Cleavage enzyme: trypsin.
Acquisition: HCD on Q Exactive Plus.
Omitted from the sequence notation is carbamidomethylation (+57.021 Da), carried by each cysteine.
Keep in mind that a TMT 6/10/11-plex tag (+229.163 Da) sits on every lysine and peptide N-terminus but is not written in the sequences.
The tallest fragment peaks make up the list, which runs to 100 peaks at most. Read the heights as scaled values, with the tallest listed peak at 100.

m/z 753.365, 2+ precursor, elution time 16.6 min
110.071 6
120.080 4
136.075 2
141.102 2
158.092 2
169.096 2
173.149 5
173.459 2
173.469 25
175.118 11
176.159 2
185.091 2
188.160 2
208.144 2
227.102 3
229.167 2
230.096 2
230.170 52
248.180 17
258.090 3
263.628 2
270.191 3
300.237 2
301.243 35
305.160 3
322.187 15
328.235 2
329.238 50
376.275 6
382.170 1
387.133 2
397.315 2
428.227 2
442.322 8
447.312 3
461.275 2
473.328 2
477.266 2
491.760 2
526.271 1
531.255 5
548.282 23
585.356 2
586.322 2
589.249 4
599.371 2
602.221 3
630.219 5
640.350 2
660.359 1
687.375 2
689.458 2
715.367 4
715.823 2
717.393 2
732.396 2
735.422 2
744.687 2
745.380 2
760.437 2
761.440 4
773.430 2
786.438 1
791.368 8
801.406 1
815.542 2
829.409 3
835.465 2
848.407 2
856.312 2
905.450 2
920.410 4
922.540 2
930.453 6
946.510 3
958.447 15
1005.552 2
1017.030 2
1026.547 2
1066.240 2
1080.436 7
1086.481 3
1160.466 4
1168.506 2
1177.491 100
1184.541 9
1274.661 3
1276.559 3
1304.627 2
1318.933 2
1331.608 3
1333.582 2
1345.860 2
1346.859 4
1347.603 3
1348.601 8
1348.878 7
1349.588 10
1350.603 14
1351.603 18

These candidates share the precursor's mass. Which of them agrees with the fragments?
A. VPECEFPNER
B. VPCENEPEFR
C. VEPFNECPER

Option B: VPCENEPEFR. Matched b and y ion counts: 8 for A, 15 for B and 5 for C.

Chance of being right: 0.99
Ion assignments: 120.080 [Imm-F], 158.092 [y_1-NH3], 175.118 [y_1], 227.102 [EP internal], 230.096 [PC-CO internal], 230.170 [whole tag], 258.090 [PC internal], 301.243 [a_1], 305.160 [y_2-NH3], 322.187 [y_2], 329.238 [b_1], 387.133 [PCE internal], 531.255 [y_4-NH3], 548.282 [y_4], 586.322 [b_3], 589.249 [y_9^2+], 630.219 [PCENE internal], 715.367 [b_4], 791.368 [y_6], 801.406 [a_5], 829.409 [b_5], 920.410 [y_7], 930.453 [a_6], 958.447 [b_6], 1080.436 [y_8], 1160.466 [y_9-NH3], 1177.491 [y_9], 1184.541 [b_8], 1331.608 [b_9]